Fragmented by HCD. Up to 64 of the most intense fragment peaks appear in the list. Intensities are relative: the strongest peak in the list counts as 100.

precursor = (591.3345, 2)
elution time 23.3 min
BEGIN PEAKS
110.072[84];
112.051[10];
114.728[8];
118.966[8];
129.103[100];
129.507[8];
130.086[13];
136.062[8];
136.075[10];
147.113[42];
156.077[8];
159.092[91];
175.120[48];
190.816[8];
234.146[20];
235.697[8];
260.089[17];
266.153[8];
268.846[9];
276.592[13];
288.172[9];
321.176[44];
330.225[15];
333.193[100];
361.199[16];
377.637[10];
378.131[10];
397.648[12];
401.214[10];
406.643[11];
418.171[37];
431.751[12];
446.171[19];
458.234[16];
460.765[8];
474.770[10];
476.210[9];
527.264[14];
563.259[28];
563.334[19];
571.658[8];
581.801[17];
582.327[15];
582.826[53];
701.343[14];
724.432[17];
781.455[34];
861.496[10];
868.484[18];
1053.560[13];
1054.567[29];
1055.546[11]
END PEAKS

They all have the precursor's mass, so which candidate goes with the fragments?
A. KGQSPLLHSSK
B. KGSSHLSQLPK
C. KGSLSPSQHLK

A = KGQSPLLHSSK.

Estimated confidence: very strong, 99%
Fragment matches: y1 (147.113), y2 (234.146), y3 (321.176), y4 (458.234), y7 (781.455), y8 (868.484), y10 (1053.560), b4 (401.214), b7 (724.432), b8 (861.496), b9++ (474.770), y1-H2O (129.103), y1-NH3 (130.086), prec-H2O++ (582.327), prec-NH3++ (582.826), imm. H (110.072)